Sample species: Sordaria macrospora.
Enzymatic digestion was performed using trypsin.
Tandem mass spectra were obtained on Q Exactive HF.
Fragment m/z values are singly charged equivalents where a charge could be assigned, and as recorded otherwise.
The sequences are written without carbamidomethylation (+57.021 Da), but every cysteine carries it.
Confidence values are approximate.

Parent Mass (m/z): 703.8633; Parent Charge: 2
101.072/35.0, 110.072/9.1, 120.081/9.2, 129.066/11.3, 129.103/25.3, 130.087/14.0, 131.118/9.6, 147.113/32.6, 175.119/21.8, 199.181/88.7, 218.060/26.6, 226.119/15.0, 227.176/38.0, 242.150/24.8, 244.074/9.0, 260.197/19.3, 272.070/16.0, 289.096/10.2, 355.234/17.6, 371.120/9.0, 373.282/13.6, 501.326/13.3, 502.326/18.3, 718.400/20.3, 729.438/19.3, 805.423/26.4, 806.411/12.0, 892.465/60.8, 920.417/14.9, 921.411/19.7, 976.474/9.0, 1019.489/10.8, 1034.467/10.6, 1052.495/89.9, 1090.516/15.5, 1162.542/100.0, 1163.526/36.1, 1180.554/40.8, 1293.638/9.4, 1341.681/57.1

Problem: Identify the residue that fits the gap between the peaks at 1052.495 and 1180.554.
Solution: Gap of 128.059 observed, consistent with residue mass 128.059 for glutamine (Q).

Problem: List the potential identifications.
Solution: ILQCSSSEELLK, 0.99

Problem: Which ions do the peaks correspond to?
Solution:
- Q immonium, 101.072
- y1-H2O, 129.103
- y1-NH3, 130.087
- y1, 147.113
- a2, 199.181
- b2, 227.176
- int(LQ), 242.150
- y2, 260.197
- int(QC), 289.096
- b3, 355.234
- y3, 373.282
- y4, 502.326
- y6, 718.400
- y8, 892.465
- y9, 1052.495
- y10-H2O, 1162.542
- y10-NH3, 1163.526
- y10, 1180.554
- y11, 1293.638

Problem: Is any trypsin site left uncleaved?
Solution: None were missed.

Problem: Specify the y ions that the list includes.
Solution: y1, y2, y3, y4, y6, y8, y9, y10 and y11.